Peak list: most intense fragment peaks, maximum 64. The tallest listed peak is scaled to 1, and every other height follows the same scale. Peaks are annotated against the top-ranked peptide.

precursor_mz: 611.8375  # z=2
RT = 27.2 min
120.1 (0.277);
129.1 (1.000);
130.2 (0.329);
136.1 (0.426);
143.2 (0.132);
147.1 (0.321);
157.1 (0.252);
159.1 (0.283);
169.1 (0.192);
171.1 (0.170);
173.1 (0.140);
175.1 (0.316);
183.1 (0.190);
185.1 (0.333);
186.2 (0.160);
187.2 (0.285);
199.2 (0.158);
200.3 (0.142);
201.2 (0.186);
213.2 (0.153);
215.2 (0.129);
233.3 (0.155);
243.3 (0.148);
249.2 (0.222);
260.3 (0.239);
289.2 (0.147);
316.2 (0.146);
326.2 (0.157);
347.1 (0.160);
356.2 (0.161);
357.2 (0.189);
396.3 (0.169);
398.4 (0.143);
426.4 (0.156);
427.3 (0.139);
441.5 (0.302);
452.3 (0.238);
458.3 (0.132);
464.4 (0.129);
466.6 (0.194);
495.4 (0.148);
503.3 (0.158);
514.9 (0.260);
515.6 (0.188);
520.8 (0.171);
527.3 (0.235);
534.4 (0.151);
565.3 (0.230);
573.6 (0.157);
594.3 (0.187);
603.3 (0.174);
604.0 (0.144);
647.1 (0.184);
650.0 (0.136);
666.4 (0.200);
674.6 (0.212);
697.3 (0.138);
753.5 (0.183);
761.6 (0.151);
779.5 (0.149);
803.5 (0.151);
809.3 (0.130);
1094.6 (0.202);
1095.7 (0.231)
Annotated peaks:
147.1: y1
260.3: y2
503.3: y4
666.4: y5
779.5: y6
1094.6: y9
129.1: y1-H2O
243.3: y2-NH3
199.2: b2-NH3
426.4: b4-H2O
136.1: imm Y
First choice: KSLDLYNELK
Conf.: 99%
PTMs: none
Calculated monoisotopic mass: 1221.6605 Da
Cleavages seen: 6 of 9
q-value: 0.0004
Protein: Periplasmic chaperone PpiD (ppiD, P57550)
Position in protein: 381-390
Observed mass: 1221.660 Da

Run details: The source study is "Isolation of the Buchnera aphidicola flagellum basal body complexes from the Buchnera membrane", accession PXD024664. Derived from Buchnera aphidicola str. APS (Acyrthosiphon pisum). Experimental condition: strain: APS (symbiont of Acyrthosiphon pisum); material: Buchnera cells isolated from pea aphids; host: Acyrthosiphon pisum line LSR1, 4th instar. Cleavage enzyme: trypsin. The experiment used Orbitrap Fusion as its mass spectrometer. Low-resolution MS/MS; allow 0.5 m/z on fragment masses.